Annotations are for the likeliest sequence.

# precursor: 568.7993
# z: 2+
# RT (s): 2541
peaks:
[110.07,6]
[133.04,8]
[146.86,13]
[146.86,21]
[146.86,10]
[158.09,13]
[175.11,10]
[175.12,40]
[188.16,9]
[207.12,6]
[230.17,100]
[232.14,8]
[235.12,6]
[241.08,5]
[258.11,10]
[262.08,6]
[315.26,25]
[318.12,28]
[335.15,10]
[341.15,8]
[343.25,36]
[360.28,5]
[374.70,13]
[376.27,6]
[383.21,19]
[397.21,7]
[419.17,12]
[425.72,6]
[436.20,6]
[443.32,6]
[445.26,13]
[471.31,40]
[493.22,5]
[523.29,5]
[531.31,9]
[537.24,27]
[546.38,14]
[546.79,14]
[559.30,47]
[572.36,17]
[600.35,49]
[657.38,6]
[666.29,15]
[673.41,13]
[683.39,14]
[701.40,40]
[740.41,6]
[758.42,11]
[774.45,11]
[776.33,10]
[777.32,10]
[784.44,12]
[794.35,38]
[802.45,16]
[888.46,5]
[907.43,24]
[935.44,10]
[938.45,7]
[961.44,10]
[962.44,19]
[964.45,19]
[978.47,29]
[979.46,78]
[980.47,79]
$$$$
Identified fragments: y1 = 175.12; y2 = 335.15; y3 = 436.20; y4 = 537.24; y5 = 666.29; y6 = 794.35; b1 = 343.25; b2 = 471.31; b3 = 600.35; b4 = 701.40; b5 = 802.45; y1-NH3 = 158.09; y2-NH3 = 318.12; y3-NH3 = 419.17; y6-H2O = 776.33; y6-NH3 = 777.32; b4-H2O = 683.39; b5-H2O = 784.44; a1 = 315.26; a2 = 443.32; a3 = 572.36; a4 = 673.41; a5 = 774.45; C(cam) immonium = 133.04; tag ion = 230.17
Proposed peptide: (+229.16)-IQETTC(+57.02)R
Match probability: 99%
Modified residues: a TMT 6/10/11-plex tag on the N-terminus and carbamidomethylation on C6
Theoretical neutral mass: 1135.5858 Da
Precursor neutral mass: 1135.584 Da

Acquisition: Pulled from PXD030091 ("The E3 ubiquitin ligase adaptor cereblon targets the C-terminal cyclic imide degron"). The study covers Homo sapiens and Bos taurus. The study maps C-terminal cyclic imide post-translational modifications in proteins and tests whether the E3 ligase adaptor cereblon recognises them as degrons. Proteomes of tissues (red blood cells, bovine lens) and human cell lines were profiled by TMT-labelled quantitative proteomics to see how cereblon regulates these modifications globally. For digestion, trypsin was used. Spectra from Orbitrap Fusion Lumos, fragmentation method HCD.